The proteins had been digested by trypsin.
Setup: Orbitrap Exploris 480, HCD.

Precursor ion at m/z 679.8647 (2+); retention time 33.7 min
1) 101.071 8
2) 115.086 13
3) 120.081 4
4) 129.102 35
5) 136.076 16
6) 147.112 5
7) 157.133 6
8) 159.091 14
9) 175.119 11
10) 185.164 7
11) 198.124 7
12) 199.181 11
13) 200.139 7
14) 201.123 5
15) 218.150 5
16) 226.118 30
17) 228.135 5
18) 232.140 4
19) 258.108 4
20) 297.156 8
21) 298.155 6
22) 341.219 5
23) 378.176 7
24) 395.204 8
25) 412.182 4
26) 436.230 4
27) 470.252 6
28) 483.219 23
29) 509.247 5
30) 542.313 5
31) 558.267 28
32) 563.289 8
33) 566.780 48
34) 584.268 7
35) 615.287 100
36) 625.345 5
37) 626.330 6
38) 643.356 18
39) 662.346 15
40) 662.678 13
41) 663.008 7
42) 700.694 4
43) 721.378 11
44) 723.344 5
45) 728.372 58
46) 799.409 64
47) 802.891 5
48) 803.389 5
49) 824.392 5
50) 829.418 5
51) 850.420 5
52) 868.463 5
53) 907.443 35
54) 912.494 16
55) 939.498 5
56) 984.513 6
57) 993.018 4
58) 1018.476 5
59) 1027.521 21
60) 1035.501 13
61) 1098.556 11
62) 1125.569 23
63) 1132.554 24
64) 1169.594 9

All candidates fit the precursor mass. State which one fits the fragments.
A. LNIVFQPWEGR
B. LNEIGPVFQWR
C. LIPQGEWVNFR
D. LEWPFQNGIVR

Choice C (LIPQGEWVNFR).

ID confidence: secure, 99%
Matched peaks: 175.12 = y1, 436.23 = y3, 721.38 = y5, 850.42 = y6, 907.44 = y7, 1035.50 = y8, 1132.55 = y9, 566.78 = y9++, 1018.48 = y8-NH3, 509.25 = y8-H2O++, 558.27 = y9-NH3++, 199.18 = a2, 412.18 = internal-PQGE, 101.07 = immonium Q, 120.08 = immonium F, 159.09 = immonium W
Looks chimeric with: WKNITPQAADIALGYYGR, 3+, precursor 679.69. Ions: 232.14 = y2, 395.20 = y3, 615.29 = y5, 643.36 = b5, 728.37 = y6, 799.41 = y7, 868.46 = b7, 912.49 = y8, 1027.52 = y9, 1098.56 = y10, 1125.57 = b10, 1169.59 = y11